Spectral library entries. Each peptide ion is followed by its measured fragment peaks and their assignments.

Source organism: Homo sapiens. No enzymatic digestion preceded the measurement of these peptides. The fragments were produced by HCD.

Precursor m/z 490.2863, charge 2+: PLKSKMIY
<pre>
129.103  100
183.149  93 a2
588.355  43
120.081  38
216.134  31
136.076  28 immonium Y
305.208  28
430.817  26
472.298  25
475.270  24 internal-KSKM
182.082  22 y1
347.176  21 internal-SKM
457.261  18
385.751  18
104.053  17 immonium M
701.437  17
769.426  17 y6
343.209  17 b6++
570.343  16
211.145  16 b2
685.411  15 b6
165.055  15
560.360  14
329.165  14 internal-SKM-H2O
531.790  14
482.253  13
344.232  13 internal-KSK
554.363  13 b5
546.298  12
460.257  12 internal-SKMI
189.088  12
512.356  12
242.186  11
457.317  11 internal-LKSK
399.272  10
667.392  10 b6-H2O
554.301  10 y4
894.443  10
401.222  9
295.166  9 y2
596.337  9
339.241  9 b3
595.839  9
245.131  9
334.203  8 b6-H2O++
609.415  8
445.285  7
465.846  7
432.264  7
673.452  7
770.441  7
175.119  7
521.258  7
426.273  7 b4
537.788  7
587.829  6
112.087  6
330.699  6
329.219  6 internal-LKS
171.077  6
260.144  6
198.124  6
394.749  6
606.372  6
</pre>
ID confidence: 99%

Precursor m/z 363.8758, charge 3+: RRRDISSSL
<pre>
312.178  100
132.102  75 y1
284.159  70 b4-NH3++
120.081  68
457.253  65
129.102  65
175.119  64
413.739  56
422.251  55
427.242  49 b7-H2O++
412.184  49
110.071  46
281.835  42
512.290  41
465.765  38
195.451  38
425.262  38
470.756  35 b8-H2O++
227.162  35
418.896  34
183.113  33
370.221  32
243.672  31
235.160  30 b3++
310.845  30
346.216  29
292.673  29 b4++
383.725  29 b6-H2O++
252.825  29
156.592  29
279.171  27
194.117  26
431.235  26
448.246  25
430.736  25
326.182  24
271.663  23
464.768  23
265.183  22
456.762  22
413.246  21
112.087  21 immonium R-NH3
173.129  20
392.731  20 b6++
400.887  19
569.380  19
262.157  19
349.212  18 b5++
219.134  18 y2
314.176  18
418.732  18
102.055  17
774.400  17
295.152  17
480.261  16
235.109  16
378.734  15
175.072  15
401.239  15
297.172  15
209.128  14
383.237  14
115.087  14
394.179  14
</pre>
ID confidence: 99%

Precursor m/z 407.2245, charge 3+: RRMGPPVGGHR
<pre>
246.939  100
484.246  95 b4-NH3
426.220  62 y4
110.071  46 immonium H
364.857  44
175.119  43 y1
622.345  43 y6
525.287  26 y5
454.750  26 b9++
291.152  24 b5-NH3++
424.827  20
509.284  20
580.807  19
208.631  19
237.142  19
228.928  19
299.666  18 b5++
328.906  18
157.108  17 b2++
523.277  16 b10++
348.192  16 b6++
442.224  16 internal-RMGP
251.139  15 b4++
442.842  15
401.550  14 parent-NH3+++
278.654  13
456.254  13
387.217  12
409.197  11 y4-NH3
326.912  11
295.152  11 y2-NH3
440.752  11
402.215  10
270.142  10
242.626  10 b4-NH3++
531.794  9
369.200  9 y3
129.102  9
602.323  8
230.967  8
909.505  6
115.087  6
1020.165  6
112.087  6 immonium R-NH3
252.108  6 internal-GGH
1083.275  6
762.941  6
719.402  6 y7
383.730  6
472.159  6
113.071  6
115.780  5
535.281  5
689.500  5
346.845  5
926.253  5
116.700  5
167.092  5
376.566  5
129.342  5
292.516  5
192.612  5
135.805  5
155.979  5
</pre>
ID confidence: 99%